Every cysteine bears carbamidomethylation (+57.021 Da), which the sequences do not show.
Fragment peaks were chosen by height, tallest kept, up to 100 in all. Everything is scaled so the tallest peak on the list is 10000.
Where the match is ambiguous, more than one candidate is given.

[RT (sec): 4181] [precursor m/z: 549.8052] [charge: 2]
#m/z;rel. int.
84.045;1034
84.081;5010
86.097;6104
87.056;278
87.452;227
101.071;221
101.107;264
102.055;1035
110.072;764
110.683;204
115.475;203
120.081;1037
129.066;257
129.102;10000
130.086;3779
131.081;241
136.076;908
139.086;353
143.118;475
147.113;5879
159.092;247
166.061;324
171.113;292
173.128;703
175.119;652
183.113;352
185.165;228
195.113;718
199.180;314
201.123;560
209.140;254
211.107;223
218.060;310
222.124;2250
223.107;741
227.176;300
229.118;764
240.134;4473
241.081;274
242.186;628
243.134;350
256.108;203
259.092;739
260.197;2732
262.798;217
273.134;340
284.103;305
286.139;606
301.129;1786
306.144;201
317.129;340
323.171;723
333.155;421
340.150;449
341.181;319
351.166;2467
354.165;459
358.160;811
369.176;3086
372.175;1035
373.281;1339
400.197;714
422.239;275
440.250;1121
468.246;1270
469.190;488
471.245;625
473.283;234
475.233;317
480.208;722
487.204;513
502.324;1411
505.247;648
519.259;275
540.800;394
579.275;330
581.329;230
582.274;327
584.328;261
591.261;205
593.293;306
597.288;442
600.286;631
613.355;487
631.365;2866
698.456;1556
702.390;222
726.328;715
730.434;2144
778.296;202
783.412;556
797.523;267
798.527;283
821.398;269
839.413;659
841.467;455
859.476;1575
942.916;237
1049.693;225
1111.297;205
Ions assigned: y1 (147.113); y2 (260.197); y3 (373.281); y4 (502.324); y5 (631.365); y6 (730.434); y7 (859.476); b2 (240.134); b3 (369.176); b4 (468.246); b5 (597.288); b6 (726.328); b7 (839.413); y1-H2O (129.102); y1-NH3 (130.086); y2-H2O (242.186); y5-H2O (613.355); y7-H2O (841.467); b2-H2O (222.124); b2-NH3 (223.107); b3-H2O (351.166); b5-H2O (579.275); b7-H2O (821.398); a1 (84.045); a3 (341.181); a4 (440.250); precursor-H2O++ (540.800); int(LI-CO) (199.180); int(EV-CO) (201.123); int(EV-H2O) (211.107); int(LI) (227.176); int(EV) (229.118); int(EE-H2O) (241.081); int(EL) (243.134); int(EE) (259.092); int(EVE-H2O) (340.150); int(EEL-H2O) (354.165); int(EVE) (358.160); int(EEL) (372.175); int(VEEL) (471.245); int(EVEE) (487.204); imm. K-NH3 (84.081); imm. L/I (86.097); imm. Q (101.071); imm. K (101.107); imm. E (102.055)
Peptide call: (-17.03)-QKEVEELIK [almost certain]
Theoretical neutral mass: 1097.5968 Da; Error: -0.9 ppm; Order not fixed by the main ion series: Q1-K2

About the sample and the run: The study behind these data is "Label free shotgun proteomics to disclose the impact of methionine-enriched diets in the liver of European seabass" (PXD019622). The biological source of the sample is Dicentrarchus labrax. Conditions of this sample: material: liver; time: 85 days of feeding. The enzyme used for digestion was trypsin. Instrument = Q Exactive.